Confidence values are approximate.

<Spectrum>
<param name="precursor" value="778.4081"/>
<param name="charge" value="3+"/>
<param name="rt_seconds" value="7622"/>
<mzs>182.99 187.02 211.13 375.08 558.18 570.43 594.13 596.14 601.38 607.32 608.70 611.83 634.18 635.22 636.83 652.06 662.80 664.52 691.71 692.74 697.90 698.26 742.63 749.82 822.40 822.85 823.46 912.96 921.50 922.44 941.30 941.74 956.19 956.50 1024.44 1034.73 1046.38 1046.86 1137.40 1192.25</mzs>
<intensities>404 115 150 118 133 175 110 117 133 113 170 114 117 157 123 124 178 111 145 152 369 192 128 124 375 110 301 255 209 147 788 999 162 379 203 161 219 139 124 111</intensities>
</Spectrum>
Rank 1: AAVPIGPDDTTGTLHDTLAALGAR (confidence 90%)
Formula: C100H165N29O35
Theoretical neutral mass: 2332.2023 Da
Mass error: +0.1 ppm
Protein's organism: Cupriavidus necator
Observed mass: 2332.202 Da
Order not shown by the fragments: A1-V3, P4-I5, P7-D9, T10-T13, H15-L18, A19-R24
Fragment matches:
m/z 941.74: y19++
m/z 912.96: y18++
m/z 1046.38: y21++
m/z 1024.44: y10+
m/z 698.26: y21+++
m/z 558.18: y6+
m/z 1137.40: y11+
m/z 749.82: y15++
m/z 822.85: b17-H2O++

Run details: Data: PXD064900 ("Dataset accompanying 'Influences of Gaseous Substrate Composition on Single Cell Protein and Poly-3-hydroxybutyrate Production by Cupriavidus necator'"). Taxon: Cupriavidus necator H16. Sample conditions: strain: H16 (ATCC 17699); material: cell pellet; medium: defined minimal medium DSM 55 modified. Digestion was done with trypsin. Source instrument: Orbitrap Fusion Lumos. Expect fragment mass errors of up to 0.5 m/z.